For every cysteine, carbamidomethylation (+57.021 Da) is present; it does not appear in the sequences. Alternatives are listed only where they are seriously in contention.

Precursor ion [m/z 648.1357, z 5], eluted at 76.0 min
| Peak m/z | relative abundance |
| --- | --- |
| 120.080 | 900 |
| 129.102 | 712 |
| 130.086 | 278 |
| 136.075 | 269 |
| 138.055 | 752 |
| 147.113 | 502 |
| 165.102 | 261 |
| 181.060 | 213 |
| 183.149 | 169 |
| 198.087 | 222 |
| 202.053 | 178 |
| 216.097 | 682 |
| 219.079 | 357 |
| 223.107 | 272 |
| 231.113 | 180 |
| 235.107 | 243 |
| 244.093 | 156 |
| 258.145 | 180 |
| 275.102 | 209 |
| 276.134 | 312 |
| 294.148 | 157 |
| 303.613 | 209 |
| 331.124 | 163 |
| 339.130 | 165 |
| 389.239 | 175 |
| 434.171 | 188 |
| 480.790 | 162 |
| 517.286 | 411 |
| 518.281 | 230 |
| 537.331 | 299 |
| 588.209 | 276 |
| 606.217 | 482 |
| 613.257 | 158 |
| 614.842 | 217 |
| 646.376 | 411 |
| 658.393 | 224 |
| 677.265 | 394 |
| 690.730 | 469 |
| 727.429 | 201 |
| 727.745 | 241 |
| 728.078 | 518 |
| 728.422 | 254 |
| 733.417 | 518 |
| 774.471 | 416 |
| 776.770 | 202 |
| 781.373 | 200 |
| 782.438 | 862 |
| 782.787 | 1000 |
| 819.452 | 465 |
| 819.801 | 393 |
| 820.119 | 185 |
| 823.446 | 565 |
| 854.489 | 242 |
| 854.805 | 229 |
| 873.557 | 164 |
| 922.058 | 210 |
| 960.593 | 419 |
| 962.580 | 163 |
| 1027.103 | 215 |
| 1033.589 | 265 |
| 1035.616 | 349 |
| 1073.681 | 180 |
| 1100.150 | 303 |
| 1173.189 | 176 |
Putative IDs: {"AM[+15.9949]SQDGASQFQEVIRQELELSVKKELEK": "99%"}
Modified residues: oxidation on M2
Precursor mass error: +0.8 ppm
Intensity explained: 43%
Backbone bonds with an ion: 14 of 27
Protein: UTP--glucose-1-phosphate uridylyltransferase (UGP2, Q16851)
Protein positions: 11-38
Taxon: Homo sapiens
Order not fixed by the main ion series: A1-M2, S3-Q4, D5-G6, A7-Q9, E12-E17, L18-E19, S21-V22, L26-E27
Ion assignments:
mz,ion
120.080,imm(F)
129.102,y1-H2O+
130.086,y1-NH3+
147.113,y1+
198.087,internal GAS-H2O
216.097,internal GAS
219.079,b2+
244.093,internal DGA
258.145,y2-H2O+
331.124,internal SQD
389.239,y3+
434.171,b4+
480.790,y8++
518.281,y4+
537.331,y9++
588.209,b6-H2O+
606.217,b6+
613.257,b7-CH4SO+
646.376,y5+
658.393,y11++
690.730,y17+++
733.417,y18+++
774.471,y6+
782.438,y19+++

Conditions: Species: Homo sapiens. Sample details: clinical group: histologically normal; time: fetal; material: gut; extract: basic reversed-phase peptide fractionation; method: basic reversed-phase fractionation, LTQ Orbitrap Elite; fraction: 19. The proteins had been digested by trypsin. Fragmentation technique: HCD.